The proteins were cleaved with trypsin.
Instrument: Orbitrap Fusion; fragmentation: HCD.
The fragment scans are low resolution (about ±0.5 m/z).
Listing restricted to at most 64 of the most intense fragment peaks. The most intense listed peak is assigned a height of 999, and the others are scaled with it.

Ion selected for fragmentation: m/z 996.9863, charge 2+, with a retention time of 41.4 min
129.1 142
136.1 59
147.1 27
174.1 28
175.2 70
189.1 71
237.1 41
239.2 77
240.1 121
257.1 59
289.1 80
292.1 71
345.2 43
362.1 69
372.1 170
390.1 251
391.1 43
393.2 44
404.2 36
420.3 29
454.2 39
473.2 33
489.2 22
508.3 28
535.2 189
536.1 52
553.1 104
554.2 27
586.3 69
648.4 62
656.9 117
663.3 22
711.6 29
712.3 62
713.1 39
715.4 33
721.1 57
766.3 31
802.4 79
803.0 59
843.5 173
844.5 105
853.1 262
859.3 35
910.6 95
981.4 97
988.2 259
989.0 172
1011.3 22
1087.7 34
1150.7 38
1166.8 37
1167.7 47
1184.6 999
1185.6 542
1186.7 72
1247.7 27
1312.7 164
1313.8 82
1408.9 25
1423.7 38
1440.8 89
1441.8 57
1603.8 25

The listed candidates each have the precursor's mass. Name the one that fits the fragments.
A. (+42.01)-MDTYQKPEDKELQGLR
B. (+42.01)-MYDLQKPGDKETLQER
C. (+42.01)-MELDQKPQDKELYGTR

(+42.01)-MDTYQKPEDKELQGLR (A).

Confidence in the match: confident, 99%
Matched peaks:
175.2	y1
345.2	y3
473.2	y4
586.3	y5
715.4	y6
843.5	y7
1087.7	y9
1184.6	y10
1312.7	y11
656.9	y11^2
1440.8	y12
721.1	y12^2
1603.8	y13
802.4	y13^2
853.1	y14^2
910.6	y15^2
174.1	b1
289.1	b2
390.1	b3
553.1	b4
1423.7	y12-NH3
372.1	b3-H2O
663.3	b5-H2O
362.1	a3
535.2	b4-H2O or y9-H2O^2
988.2	parent-H2O^2
136.1	immonium Y
391.1	b3 iso1
554.2	b4 iso1
844.5	y7 iso1
1185.6	y10 iso1
1313.8	y11 iso1
1441.8	y12 iso1